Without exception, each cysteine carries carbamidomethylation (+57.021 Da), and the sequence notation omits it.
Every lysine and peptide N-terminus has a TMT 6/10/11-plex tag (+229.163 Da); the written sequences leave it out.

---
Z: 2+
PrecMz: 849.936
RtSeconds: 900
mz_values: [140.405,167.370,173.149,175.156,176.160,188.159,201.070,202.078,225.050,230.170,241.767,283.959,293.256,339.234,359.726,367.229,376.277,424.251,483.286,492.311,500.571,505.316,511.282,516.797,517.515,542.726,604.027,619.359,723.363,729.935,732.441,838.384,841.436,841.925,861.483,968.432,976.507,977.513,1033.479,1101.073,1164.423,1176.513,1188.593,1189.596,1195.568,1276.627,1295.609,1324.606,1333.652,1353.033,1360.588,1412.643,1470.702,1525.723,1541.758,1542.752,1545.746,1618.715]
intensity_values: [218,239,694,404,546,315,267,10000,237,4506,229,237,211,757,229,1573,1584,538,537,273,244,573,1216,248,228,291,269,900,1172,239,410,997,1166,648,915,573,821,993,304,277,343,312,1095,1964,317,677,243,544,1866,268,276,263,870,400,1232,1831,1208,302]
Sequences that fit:
1) HGSPDDELNEK: 0.65
2) HGSPDDEINEK: 0.35
I/L variants: identical fragment masses.
Labelled peaks, taking the likeliest candidate:
230.170 intact tag
339.234 a_1
367.229 b_1
376.277 y_1
424.251 b_2
483.286 a_3
505.316 y_2
511.282 b_3
619.359 y_3
723.363 b_5
732.441 y_4
838.384 b_6
841.436 p-17(2+)
861.483 y_5
976.507 y_6
977.513 y_6 M+1
1188.593 y_8

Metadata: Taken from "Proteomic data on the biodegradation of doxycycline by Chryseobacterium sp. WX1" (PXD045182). Source species: Chryseobacterium sp. P567. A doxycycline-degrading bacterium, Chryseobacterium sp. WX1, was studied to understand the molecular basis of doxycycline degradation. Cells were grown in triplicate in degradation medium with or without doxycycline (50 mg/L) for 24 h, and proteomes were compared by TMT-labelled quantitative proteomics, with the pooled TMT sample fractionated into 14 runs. Sample details: strain: WX1; material: cells; time: 24 h; medium: doxycycline degradation medium. The protease used was trypsin. Spectra were acquired by HCD fragmentation; the instrument was Orbitrap Exploris 480.